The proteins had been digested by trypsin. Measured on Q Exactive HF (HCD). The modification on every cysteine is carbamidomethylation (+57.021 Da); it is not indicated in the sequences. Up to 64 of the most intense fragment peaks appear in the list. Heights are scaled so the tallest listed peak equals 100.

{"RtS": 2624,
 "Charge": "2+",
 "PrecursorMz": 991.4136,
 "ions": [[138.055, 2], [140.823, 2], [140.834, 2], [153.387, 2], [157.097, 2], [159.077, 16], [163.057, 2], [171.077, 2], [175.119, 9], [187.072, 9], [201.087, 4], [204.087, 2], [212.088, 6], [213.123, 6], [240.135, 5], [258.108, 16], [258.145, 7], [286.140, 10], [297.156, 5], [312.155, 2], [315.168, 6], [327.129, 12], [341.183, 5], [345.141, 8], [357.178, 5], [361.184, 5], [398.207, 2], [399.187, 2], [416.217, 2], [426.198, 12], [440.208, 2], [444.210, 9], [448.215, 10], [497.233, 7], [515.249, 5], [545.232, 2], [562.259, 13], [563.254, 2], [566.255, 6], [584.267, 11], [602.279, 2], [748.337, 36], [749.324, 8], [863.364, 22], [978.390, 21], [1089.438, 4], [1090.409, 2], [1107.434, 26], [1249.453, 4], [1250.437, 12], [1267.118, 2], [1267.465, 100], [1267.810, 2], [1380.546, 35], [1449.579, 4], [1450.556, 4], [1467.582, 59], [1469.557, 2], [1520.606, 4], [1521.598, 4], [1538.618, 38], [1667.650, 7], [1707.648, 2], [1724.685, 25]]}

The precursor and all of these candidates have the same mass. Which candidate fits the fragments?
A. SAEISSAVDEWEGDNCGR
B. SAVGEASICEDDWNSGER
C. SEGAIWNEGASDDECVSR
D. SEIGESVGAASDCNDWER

B, i.e. SAVGEASICEDDWNSGER.

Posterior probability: 99%
Ions assigned:
- 175.119: y1
- 361.184: y3
- 448.215: y4
- 562.259: y5
- 748.337: y6
- 863.364: y7
- 978.390: y8
- 1107.434: y9
- 1267.465: y10
- 1380.546: y11
- 1467.582: y12
- 1538.618: y13
- 1667.650: y14
- 1724.685: y15
- 159.077: b2
- 258.145: b3
- 315.168: b4
- 444.210: b5
- 515.249: b6
- 602.279: b7
- 545.232: y5-NH3
- 1090.409: y9-NH3
- 1249.453: y10-H2O
- 1250.437: y10-NH3
- 1449.579: y12-H2O
- 1450.556: y12-NH3
- 1520.606: y13-H2O
- 1521.598: y13-NH3
- 1707.648: y15-NH3
- 240.135: b3-H2O
- 297.156: b4-H2O
- 426.198: b5-H2O
- 497.233: b6-H2O
- 584.267: b7-H2O
- 416.217: a5
- 157.097: internal VG
- 187.072: internal GE
- 201.087: internal EA
- 258.108: internal GEA
- 286.140: internal VGE
- 345.141: internal GEAS
- 357.178: internal AVGE